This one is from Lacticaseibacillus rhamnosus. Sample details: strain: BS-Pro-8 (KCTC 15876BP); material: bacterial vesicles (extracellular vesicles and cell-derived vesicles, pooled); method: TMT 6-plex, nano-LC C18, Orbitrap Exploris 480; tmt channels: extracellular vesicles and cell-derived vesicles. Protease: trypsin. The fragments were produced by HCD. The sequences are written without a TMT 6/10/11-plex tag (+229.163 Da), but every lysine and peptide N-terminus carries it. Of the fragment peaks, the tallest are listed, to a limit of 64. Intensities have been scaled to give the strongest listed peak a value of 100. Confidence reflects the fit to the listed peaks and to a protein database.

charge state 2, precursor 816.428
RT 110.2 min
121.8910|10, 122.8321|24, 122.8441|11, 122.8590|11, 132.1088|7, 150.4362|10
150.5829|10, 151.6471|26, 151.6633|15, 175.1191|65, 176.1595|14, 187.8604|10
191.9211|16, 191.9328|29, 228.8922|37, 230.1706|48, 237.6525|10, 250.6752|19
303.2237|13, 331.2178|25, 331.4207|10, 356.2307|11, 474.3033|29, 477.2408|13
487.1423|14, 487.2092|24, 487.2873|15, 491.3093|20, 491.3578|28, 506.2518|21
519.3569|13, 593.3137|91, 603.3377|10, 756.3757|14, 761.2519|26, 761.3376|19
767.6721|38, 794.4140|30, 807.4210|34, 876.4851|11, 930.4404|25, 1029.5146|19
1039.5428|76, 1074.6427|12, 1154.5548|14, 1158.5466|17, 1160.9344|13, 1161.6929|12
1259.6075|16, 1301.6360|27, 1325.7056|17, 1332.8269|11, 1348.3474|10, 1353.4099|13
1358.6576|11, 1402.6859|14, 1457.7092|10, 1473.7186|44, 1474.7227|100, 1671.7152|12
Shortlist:
#1 TFDYSSVETVVR 0.99
Mods: only the fixed ones; Formula: C70[13C]4H115N16[15N]O24; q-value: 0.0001; Residues whose order the peaks leave open: none
Labelled peaks: 175.1191 y1, 230.1706 intact tag, 303.2237 a1, 331.2178 b1, 356.2307 y3-NH3, 474.3033 y4, 593.3137 b3, 603.3377 y5, 756.3757 b4, 807.4210 prec-H2O++, 876.4851 y8, 930.4404 b6, 1029.5146 b7, 1039.5428 y9, 1154.5548 y10, 1158.5466 b8, 1259.6075 b9, 1301.6360 y11, 1358.6576 b10